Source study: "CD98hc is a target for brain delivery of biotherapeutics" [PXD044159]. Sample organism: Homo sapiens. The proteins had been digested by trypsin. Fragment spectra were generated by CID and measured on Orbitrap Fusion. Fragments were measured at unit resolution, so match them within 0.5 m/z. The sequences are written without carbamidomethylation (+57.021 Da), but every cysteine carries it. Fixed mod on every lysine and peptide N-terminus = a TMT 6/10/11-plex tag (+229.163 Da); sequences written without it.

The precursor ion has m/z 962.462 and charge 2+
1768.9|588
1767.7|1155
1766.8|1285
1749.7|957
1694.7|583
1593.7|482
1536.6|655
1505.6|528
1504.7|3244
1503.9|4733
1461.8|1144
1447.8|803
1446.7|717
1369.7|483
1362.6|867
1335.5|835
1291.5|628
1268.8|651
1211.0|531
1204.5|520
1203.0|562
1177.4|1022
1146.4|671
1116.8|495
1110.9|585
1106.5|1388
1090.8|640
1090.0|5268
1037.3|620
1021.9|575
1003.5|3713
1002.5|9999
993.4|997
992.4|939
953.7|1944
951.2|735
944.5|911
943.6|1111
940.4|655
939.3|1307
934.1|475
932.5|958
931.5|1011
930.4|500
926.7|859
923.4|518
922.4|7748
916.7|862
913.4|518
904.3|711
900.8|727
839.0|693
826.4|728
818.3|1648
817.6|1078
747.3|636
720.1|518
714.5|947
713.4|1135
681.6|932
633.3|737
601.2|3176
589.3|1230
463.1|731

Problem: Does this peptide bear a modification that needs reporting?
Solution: No modification to report.

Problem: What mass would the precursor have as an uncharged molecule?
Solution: Using (m/z − 1.00728) × 2, the mass is 1922.909 Da.

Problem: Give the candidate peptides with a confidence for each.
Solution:
1) TGSNMSDALANAVCQR	very strong, 99%

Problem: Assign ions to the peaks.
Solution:
463.1 y(3)+
633.3 y(5)+
747.3 y(6)+
818.3 y(7)+
931.5 y(8)+
1002.5 y(9)+
1204.5 y(11)+
1335.5 y(12)+
1536.6 y(14)+
589.3 b(4)+
720.1 b(5)+
922.4 b(7)+
993.4 b(8)+
1106.5 b(9)+
1177.4 b(10)+
1291.5 b(11)+
1362.6 b(12)+
1461.8 b(13)+
1749.7 b(15)+
913.4 y(8)-H2O+
904.3 b(7)-H2O+
953.7 precursor-H2O++
923.4 b(7)+ M+1
1003.5 y(9)+ M+1

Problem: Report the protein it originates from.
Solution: LIM and senescent cell antigen-like-containing domain protein 2 (LIMS2, Q7Z4I7), residues 2 to 17.

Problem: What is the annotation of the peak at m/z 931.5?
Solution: m/z 931.5, ion y(8)+, the last 8 residues (LANAVCQR), charge 1+.

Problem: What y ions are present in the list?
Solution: y3, y5, y6, y7, y8, y9, y11, y12 and y14.

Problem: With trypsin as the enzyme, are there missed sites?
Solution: None were missed.